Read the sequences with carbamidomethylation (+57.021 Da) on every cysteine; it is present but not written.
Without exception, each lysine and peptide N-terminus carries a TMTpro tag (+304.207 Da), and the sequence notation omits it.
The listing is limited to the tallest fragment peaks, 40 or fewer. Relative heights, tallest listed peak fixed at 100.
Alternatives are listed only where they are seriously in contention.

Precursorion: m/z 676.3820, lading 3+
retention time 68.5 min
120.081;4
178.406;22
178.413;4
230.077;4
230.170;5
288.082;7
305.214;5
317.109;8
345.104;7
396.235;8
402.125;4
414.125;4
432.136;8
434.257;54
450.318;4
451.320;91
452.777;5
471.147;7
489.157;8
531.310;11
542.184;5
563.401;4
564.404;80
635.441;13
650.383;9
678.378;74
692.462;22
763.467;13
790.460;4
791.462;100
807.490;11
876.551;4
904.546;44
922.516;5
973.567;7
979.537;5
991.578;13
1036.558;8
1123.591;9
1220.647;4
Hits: {"EPFLLSGGDDGALK": 0.99}
Molecular formula: C79[13C]14H149N17[15N]4O28 | Theoretical neutral mass: 2026.1232 Da | Share of listed intensity explained: 88% | Cleavages seen: 13 of 13 | Protein match: Glutamate-rich WD repeat-containing protein 1 (GRWD1, Q9BQ67) | Location: 320-333
Labelled peaks:
y1+ 451.320
y2+ 564.404
y3+ 635.441
y4+ 692.462
y5+ 807.490
y6+ 922.516
y7+ 979.537
y8+ 1036.558
y9+ 1123.591
b1+ 434.257
b2+ 531.310
b3+ 678.378
b4+ 791.462
b5+ 904.546
b6+ 991.578
b9+ 1220.647
y5-NH3+ 790.460
b6-H2O+ 973.567
a3+ 650.383
a4+ 763.467
a5+ 876.551
internal GGD 230.077
internal GDD 288.082
internal SGGD 317.109
internal GGDD 345.104
imm F 120.081
cleaved tag 305.214

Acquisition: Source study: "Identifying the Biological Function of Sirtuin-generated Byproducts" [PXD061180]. Organism(s): Homo sapiens. Experimental condition: strain: HCT116; material: cell lysate; extract: soluble fraction after 48-58 °C heat gradient; multiplexed treatments: water control, O-acetyl-ADP-ribose, ADP-ribose, nicotinamide, NAD, AMP (1 mM each). The digest was prepared with trypsin. The measurements used Orbitrap Fusion Lumos as the mass spectrometer and HCD for fragmentation.